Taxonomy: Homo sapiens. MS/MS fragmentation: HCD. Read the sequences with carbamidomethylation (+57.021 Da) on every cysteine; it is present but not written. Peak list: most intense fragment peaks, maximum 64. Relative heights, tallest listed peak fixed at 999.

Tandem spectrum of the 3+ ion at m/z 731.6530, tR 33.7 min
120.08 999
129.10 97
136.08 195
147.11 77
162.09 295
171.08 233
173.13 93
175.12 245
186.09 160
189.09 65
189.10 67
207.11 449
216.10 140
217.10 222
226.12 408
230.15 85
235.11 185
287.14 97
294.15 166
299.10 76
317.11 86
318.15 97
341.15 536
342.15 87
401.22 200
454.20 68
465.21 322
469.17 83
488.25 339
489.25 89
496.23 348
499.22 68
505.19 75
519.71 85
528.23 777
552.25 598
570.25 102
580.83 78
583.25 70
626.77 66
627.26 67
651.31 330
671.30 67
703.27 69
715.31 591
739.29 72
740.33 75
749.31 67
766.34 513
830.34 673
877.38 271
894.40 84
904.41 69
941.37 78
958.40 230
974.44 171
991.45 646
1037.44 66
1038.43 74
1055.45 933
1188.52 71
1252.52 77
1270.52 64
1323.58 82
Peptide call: FSTSDNSIANTPQDYSGNM[+15.9949]K
Match confidence: near certain, 99%
Mods: oxidation on M19; Molecular formula: C90H137N25O37S; Calculated monoisotopic mass: 2191.9328 Da; Explained intensity: 83%; Bond coverage: 11 of 19; Protein match: Phosphatidylinositol-3-phosphate phosphatase MTMR7 (MTMR7, Q9Y216); Protein positions: 568-587
Explained peaks: 120.08 = immonium F, 1055.45 = y9, 528.23 = y9(2+), 830.34 = y7, 991.45 = y9-64, 552.25 = y5, 715.31 = y6, 341.15 = PQD internal, 766.34 = y7-64, 207.11 = a2, 226.12 = PQ internal, 496.23 = y9-64(2+), 651.31 = y6-64, 465.21 = y4, 877.38 = y16-17(2+), 171.08 = ST-18 internal, 958.40 = y8, 217.10 = b2-18, 401.22 = y4-64, 136.08 = immonium Y, 235.11 = b2, 294.15 = y2, 186.09 = AN internal, 216.10 = NT internal, 318.15 = b3-18, 287.14 = ANT internal, 129.10 = y1-18, 317.11 = SDN internal, 519.71 = y9-17(2+), 230.15 = y2-64, 894.40 = y8-64, 1323.58 = y12-18, 941.37 = y8-17, 1252.52 = y11-18, 147.11 = y1, 299.10 = SDN-18 internal, 1038.43 = y9-17, 739.29 = b7, 671.30 = y12(2+), 627.26 = y11-17(2+), 626.77 = y11-18(2+), 189.09 = ST internal